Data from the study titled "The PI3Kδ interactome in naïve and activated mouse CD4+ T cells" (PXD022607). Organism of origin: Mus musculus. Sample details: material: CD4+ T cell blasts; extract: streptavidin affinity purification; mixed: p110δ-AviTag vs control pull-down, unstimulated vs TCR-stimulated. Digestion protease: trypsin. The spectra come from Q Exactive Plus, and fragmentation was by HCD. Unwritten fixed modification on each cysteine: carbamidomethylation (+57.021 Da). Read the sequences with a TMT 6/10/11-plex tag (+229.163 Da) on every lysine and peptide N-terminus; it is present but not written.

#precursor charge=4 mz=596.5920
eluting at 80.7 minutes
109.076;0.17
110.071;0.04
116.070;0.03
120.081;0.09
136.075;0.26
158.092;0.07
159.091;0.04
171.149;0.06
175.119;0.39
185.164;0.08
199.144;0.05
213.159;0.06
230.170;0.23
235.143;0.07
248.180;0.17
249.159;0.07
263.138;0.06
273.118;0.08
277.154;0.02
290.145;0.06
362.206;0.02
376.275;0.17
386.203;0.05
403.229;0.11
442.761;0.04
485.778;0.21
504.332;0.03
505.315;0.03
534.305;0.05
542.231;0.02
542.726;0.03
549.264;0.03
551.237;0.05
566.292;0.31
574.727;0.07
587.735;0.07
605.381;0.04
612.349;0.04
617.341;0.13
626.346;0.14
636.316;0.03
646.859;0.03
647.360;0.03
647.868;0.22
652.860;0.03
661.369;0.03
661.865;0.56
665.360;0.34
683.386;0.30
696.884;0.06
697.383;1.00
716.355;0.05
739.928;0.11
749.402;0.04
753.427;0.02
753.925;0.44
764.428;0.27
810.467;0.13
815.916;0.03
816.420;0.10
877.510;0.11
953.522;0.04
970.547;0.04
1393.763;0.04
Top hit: GITSRPEPPSAAILVVYLDR
How sure: 99%
Elemental formula: C105[13C]4H180N27[15N]O31; Calculated monoisotopic mass: 2382.3474 Da; Precursor error: -3.6 ppm; Explained intensity: 72%; Bonds covered: 12 of 19; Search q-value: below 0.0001; Organism: Mus musculus; Observed mass: 2382.339 Da
Fragment ions:
175.119 → y1
290.145 → y2
403.229 → y3
566.292 → y4
665.360 → y5
764.428 → y6
877.510 → y7
970.547 → b7
485.778 → b7²⁺
534.305 → b8²⁺
626.346 → b10²⁺
661.865 → b11²⁺
1393.763 → b12
697.383 → b12²⁺
753.925 → b13²⁺
810.467 → b14²⁺
158.092 → y1-NH3
273.118 → y2-NH3
386.203 → y3-NH3
549.264 → y4-NH3
953.522 → b7-NH3
617.341 → b10-H2O²⁺
652.860 → b11-H2O²⁺
171.149 → int VV-CO
185.164 → int LV-CO
199.144 → int VV
213.159 → int LV
235.143 → int VY-CO
249.159 → int YL-CO
263.138 → int VY
277.154 → int YL
362.206 → int VVY
136.075 → Imm-Y
230.170 → cleaved tag